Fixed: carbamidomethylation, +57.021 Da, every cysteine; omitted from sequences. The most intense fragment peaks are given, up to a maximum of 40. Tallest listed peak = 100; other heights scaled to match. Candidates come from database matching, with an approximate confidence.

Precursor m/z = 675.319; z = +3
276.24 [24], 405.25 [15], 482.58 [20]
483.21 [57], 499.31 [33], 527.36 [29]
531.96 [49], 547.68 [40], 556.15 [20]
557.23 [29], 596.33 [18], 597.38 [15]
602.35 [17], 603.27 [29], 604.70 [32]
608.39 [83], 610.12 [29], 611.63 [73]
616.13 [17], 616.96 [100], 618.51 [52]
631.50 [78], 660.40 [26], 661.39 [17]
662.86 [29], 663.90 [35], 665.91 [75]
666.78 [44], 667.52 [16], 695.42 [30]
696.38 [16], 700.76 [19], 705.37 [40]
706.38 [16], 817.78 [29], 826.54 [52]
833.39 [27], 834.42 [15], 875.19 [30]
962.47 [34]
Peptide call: RKLEVS[Phospho]PGDEQSNVETR
Conf.: very strong
Mods: phosphorylation on S6
Chemical formula: C79H135N26O34P
Intensity explained: 37%
Bond coverage: 8 of 16
Source protein: Guanine nucleotide-binding protein-like 3 (Gnl3, Q8CI11)
Neutral mass: 2022.935 Da
Stretches of unproven order: R1-E4, V5-S6, P7-D9, N13-V14, T16-R17
Annotated peaks:
276.24	y2 +TR
405.25	y3 +E
618.51	y5 +NV
705.37	y6 +S
833.39	y7 +Q
962.47	y8 +E
616.13	y11^2 +PGD
527.36	b4
531.96	b9^2
596.33	b10^2 +E
660.40	b11^2 +Q
875.19	b15^2
608.39	b5-H2O
695.42	b6-H3PO4
696.38	b6-H3PO4 isotope
706.38	y6 isotope
834.42	y7 isotope

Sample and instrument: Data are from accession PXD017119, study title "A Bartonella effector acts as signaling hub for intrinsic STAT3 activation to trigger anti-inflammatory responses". Taxonomy: Mus musculus. Mouse dendritic-like JAWS II cells were induced to express GFP-fused Bartonella henselae effector BepD constructs. Phosphoproteomics was used to identify signaling changes, including STAT3 stimulation. Recorded for this sample: strain: JAWS II; extract: TiO2 phosphopeptide enrichment. The mass spectrometer used for acquisition was LTQ Orbitrap Elite. MS2 resolution: low (0.5 m/z tolerance).